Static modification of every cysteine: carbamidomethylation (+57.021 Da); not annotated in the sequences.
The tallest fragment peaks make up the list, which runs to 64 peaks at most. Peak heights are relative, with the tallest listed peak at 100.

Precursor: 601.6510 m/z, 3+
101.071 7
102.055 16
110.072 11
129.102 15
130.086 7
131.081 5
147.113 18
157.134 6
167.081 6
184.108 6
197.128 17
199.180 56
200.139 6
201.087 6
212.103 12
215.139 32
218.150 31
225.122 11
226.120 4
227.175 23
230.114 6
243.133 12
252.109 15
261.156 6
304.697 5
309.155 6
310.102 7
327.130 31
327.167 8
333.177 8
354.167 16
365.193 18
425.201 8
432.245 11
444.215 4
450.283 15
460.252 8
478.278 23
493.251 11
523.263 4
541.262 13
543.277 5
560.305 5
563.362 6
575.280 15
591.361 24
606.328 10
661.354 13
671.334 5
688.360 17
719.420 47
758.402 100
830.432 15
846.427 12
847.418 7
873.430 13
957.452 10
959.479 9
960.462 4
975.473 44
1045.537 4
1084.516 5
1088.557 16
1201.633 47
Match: IINHIQPNDPTQVDAK (prob. 0.99)
Modifications: none | Chemical formula: C78H127N23O26 | Precursor mass error: -0.6 ppm | Backbone bonds with an ion: 12 of 15 | Taxon: Danio rerio | Order not shown by the fragments: N3-H4, P7-N8
Peak identities:
m/z 147.113: y1 +K
m/z 218.150: y2 +A
m/z 333.177: y3 +D
m/z 432.245: y4 +V
m/z 560.305: y5 +Q
m/z 661.354: y6 +T
m/z 758.402: y7 +P
m/z 873.430: y8 +D
m/z 227.175: b2 +II
m/z 478.278: b4 +NH
m/z 591.361: b5 +I
m/z 719.420: b6 +Q
m/z 1045.537: b9 +PND
m/z 129.102: y1-H2O
m/z 130.086: y1-NH3
m/z 200.139: y2-H2O
m/z 543.277: y5-NH3
m/z 199.180: a2
m/z 450.283: a4
m/z 563.362: a5
m/z 184.108: int PN-CO
m/z 212.103: int PN
m/z 226.120: int QP
m/z 230.114: int TQ
m/z 252.109: int NH
m/z 309.155: int PTQ-H2O
m/z 327.130: int PND
m/z 327.167: int PTQ
m/z 365.193: int INH
m/z 493.251: int NHIQ
m/z 541.262: int PTQVD
m/z 101.071: immonium Q
m/z 110.072: immonium H

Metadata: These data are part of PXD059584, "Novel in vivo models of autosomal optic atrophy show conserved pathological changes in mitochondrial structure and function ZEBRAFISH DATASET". This sample is of Danio rerio origin. Sample conditions: material: larval heads. Digestion was done with trypsin. Instrument: Q Exactive. Processing: isotope clusters collapsed and converted to charge 1; other peaks left as measured.